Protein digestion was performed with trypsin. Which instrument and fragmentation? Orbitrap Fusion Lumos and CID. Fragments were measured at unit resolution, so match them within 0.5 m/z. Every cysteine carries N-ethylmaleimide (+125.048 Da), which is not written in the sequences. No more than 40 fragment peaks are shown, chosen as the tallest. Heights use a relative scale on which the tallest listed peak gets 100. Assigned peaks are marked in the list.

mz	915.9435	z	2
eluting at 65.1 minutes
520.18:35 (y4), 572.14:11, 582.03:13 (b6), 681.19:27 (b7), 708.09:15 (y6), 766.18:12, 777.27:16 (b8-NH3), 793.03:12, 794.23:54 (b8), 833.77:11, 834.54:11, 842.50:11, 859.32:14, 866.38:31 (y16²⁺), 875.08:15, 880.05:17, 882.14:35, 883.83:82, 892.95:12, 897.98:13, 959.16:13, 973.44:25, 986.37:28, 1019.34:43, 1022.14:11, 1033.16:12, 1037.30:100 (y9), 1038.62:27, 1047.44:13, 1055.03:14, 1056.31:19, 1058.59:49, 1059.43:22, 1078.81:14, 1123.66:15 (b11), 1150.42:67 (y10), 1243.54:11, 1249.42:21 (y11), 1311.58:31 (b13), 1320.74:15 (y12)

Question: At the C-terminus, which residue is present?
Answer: Lysine, K.

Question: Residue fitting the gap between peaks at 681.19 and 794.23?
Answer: Gap of 113.04 observed, consistent with residue mass 113.08 for leucine or isoleucine (L/I).

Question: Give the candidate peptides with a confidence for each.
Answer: {"VPEGQAVLPMTGMPEM(ox)K": "99%"}

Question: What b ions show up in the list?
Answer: b6, b7, b8, b11 and b13.